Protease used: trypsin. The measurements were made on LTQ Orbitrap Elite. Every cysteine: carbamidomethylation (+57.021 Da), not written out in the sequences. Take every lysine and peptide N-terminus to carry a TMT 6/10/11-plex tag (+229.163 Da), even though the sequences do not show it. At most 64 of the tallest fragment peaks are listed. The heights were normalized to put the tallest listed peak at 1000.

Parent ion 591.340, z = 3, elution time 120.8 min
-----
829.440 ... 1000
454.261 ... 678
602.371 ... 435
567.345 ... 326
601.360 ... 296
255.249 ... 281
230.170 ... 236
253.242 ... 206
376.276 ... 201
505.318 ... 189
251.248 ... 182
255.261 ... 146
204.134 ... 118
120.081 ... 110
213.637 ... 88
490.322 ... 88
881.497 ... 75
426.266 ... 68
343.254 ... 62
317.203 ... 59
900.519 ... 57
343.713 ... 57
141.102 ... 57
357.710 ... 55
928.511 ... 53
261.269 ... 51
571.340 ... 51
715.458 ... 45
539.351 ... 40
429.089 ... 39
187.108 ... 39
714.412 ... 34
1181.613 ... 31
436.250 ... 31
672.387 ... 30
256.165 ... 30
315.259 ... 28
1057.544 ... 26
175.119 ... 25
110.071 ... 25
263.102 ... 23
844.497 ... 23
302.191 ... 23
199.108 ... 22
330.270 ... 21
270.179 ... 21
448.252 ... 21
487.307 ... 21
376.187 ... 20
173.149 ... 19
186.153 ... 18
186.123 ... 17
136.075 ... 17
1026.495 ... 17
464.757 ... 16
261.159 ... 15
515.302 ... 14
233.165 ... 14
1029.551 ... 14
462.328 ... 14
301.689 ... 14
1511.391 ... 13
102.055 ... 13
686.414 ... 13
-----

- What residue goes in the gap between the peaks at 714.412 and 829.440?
  The observed gap, 115.028, agrees with the residue mass of aspartate (D), 115.027.

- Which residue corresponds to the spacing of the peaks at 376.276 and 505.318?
  A residue mass of 129.043, that of glutamate (E), matches the observed gap of 129.042.

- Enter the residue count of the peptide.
  The peptide has 11 residues.

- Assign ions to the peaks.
  829.440 b5; 454.261 b2; 602.371 y3; 567.345 b3; 230.170 intact tag; 376.276 y1; 505.318 y2; 120.081 immonium F; 426.266 a2; 317.203 b1; 900.519 a6; 357.710 b4(2+); 928.511 b6; 715.458 y4; 539.351 a3; 714.412 b4; 436.250 b2-H2O; 1057.544 b7; 110.071 immonium H; 263.102 FD internal; 844.497 y5; 487.307 y2-H2O; 376.187 LFD internal; 464.757 b6(2+); 261.159 LF internal; 233.165 LF-CO internal; 1029.551 a7; 301.689 y3(2+); 102.055 immonium E; 686.414 a4

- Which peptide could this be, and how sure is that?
  SHLFDVELPEK, almost certain

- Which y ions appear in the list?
  y1, y2, y3, y4 and y5.

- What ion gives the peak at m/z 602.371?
  At m/z 602.371 the ion is y3, which denotes the last 3 residues (PEK), charge 1+.

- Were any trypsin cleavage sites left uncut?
  Missed cleavages: none.